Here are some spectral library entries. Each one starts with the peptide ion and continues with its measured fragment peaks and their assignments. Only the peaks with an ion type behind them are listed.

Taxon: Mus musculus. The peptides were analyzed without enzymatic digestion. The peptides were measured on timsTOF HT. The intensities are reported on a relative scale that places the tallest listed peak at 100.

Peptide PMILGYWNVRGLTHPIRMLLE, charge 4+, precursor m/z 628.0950
229.100 38 b2
342.183 61 b3
358.213 8 MIL internal
367.246 8 PIR internal
436.256 26 y7++
611.373 34 PIRML internal
612.339 14 y15+++
661.374 13 y5
675.350 13 b6
685.705 22 y17+++
686.036 33 y17+++ isotope
723.402 47 y18+++
724.452 24 PIRMLL internal
751.406 10 b13++
774.456 19 y6
824.969 33 y14++
871.507 84 y7
918.008 46 y15++
999.543 25 y16++
1028.052 100 y17++
1084.594 40 y18++
Assignment confidence: 99%

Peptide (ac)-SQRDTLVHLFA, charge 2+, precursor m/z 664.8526
237.124 2 y2
251.148 5 HL internal
350.212 1 y3
481.246 2 b8-H2O++
487.268 11 y4
490.252 100 b8++
529.237 3 b4
546.795 38 b9++
611.321 2 b10-H2O++
620.327 13 b10++
630.288 2 b5
655.844 2 precursor-H2O++
656.345 2 precursor-NH3++
715.374 3 a6
743.367 21 b6
800.459 1 y7
814.442 13 a7
842.436 72 b7
979.491 7 b8
Assignment confidence: 99%